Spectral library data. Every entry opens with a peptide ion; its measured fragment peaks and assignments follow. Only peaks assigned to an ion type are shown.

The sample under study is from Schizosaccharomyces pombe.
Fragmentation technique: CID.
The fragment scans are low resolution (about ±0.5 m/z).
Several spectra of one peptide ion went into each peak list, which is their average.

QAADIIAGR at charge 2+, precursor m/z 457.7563
[182.00, 14.95] = b2-H2O
[232.10, 17.40] = y2
[253.10, 12.49] = b3-H2O
[303.10, 56.59] = y3
[368.10, 47.22] = b4-H2O
[416.30, 100.00] = y4
[417.30, 11.54] = y4 isotope
[481.20, 13.12] = b5-H2O
[529.30, 72.90] = y5
[530.40, 10.15] = y5 isotope
[594.40, 9.94] = b6-H2O
[595.20, 22.09] = b6-NH3
[626.30, 26.00] = y6-H2O
[644.40, 32.32] = y6
[645.50, 6.85] = y6 isotope
[715.40, 46.12] = y7
[716.40, 8.31] = y7 isotope
Confidence in the match: 99%

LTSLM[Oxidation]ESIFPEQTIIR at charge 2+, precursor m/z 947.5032
[630.50, 3.49] = y5
[691.30, 2.37] = b6
[760.40, 2.87] = b7-H2O
[838.40, 2.79] = y7-H2O
[856.50, 100.00] = y7
[857.50, 21.77] = y7 isotope
[873.40, 18.64] = b8-H2O
[891.40, 15.08] = b8
[892.40, 4.03] = b8 isotope
[1003.50, 85.30] = y8
[1004.50, 25.34] = y8 isotope
[1020.40, 19.90] = b9-H2O
[1021.50, 5.95] = b9-H2O isotope
[1038.50, 11.62] = b9
[1039.40, 3.79] = b9 isotope
[1116.60, 8.89] = y9
[1203.60, 11.21] = y10
[1204.70, 4.46] = y10 isotope
[1332.60, 5.79] = y11
[1333.70, 2.41] = y11 isotope
[1479.70, 3.69] = y12
[1719.70, 2.99] = b15
[1720.80, 2.05] = b15 isotope
Confidence in the match: 99%

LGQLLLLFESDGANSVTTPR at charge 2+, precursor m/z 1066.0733
[474.20, 51.28] = y4
[734.50, 12.83] = b7-NH3
[774.10, 32.91] = y7
[902.20, 19.51] = y9
[1000.60, 15.91] = y19-H2O(2+)
[1027.30, 16.51] = b9
[1104.50, 33.52] = y11
[1114.40, 10.79] = b10
[1380.30, 36.14] = y13
[1471.80, 27.74] = b14
[1657.90, 64.78] = b16
[1759.00, 64.88] = b17
[1842.00, 31.77] = b18-H2O
[1859.80, 100.00] = b18
[1860.90, 45.41] = b18 isotope
Confidence in the match: 99%

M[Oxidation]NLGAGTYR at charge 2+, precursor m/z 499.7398
[175.10, 6.52] = y1
[262.00, 20.86] = b2
[338.20, 7.26] = y2
[358.20, 6.09] = b3-NH3
[369.40, 4.37] = y7(2+)
[375.10, 44.24] = b3
[422.20, 5.93] = y3-NH3
[478.20, 14.99] = y4-H2O
[486.20, 9.70] = b5-NH3
[490.60, 66.41] = precursor-H2O(2+)
[567.40, 14.86] = y5
[624.30, 100.00] = y6
[625.40, 16.85] = y6 isotope
[737.30, 23.25] = y7
Confidence in the match: 99%

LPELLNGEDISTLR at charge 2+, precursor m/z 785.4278
[340.20, 22.35] = b3
[425.30, 11.47] = a4
[453.20, 16.83] = b4
[476.30, 35.06] = y4
[538.30, 13.92] = a5
[566.40, 13.13] = b5
[589.40, 46.14] = y5
[590.60, 10.67] = y5 isotope
[680.50, 15.61] = b6
[704.50, 26.54] = y6
[720.50, 20.34] = b7-NH3
[729.20, 47.19] = y13(2+)
[776.20, 42.11] = precursor-H2O(2+)
[833.30, 19.09] = y7
[890.50, 79.39] = y8
[891.50, 25.49] = y8 isotope
[981.50, 19.37] = b9
[987.50, 16.05] = y9-NH3
[1004.40, 100.00] = y9
[1005.50, 43.95] = y9 isotope
[1117.50, 60.06] = y10
[1118.60, 23.58] = y10 isotope
[1230.60, 27.15] = y11
[1231.50, 10.32] = y11 isotope
[1359.80, 13.05] = y12
Confidence in the match: 99%